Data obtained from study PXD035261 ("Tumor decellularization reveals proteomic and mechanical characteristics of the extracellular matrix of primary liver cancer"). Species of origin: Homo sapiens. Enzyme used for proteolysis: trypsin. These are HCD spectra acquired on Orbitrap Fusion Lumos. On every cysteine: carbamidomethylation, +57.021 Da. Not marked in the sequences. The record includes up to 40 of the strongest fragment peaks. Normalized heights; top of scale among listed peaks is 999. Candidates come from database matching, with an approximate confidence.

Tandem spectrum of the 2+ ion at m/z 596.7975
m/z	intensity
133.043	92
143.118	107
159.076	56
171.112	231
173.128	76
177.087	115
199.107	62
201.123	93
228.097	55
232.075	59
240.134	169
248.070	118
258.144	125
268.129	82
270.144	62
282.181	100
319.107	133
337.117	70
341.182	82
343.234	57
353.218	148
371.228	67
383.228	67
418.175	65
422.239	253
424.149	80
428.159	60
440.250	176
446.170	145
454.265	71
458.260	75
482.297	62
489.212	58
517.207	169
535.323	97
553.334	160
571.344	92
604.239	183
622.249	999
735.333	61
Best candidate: VASISLPTSCAS
Estimated probability: 99%
Modified residues: only the fixed ones; Molecular formula: C49H85N13O19S; Bond coverage: 8 of 11; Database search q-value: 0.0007; Organism: Bos taurus; Measured neutral mass: 1191.580 Da
Fragment ions:
177.087: y2 +AS
337.117: y3 +C
424.149: y4 +S
622.249: y6 +PT
735.333: y7 +L
171.112: b2 +VA
258.144: b3 +S
371.228: b4 +I
458.260: b5 +S
571.344: b6 +L
159.076: y2-18
319.107: y3-18
604.239: y6-18
240.134: b3-18
353.218: b4-18
440.250: b5-18
553.334: b6-18
143.118: a2
343.234: a4
173.128: internal SI-28
199.107: internal PT
201.123: internal SI
232.075: internal CA
248.070: internal SC
446.170: internal PTSC
517.207: internal PTSCA
133.043: immonium C(cam)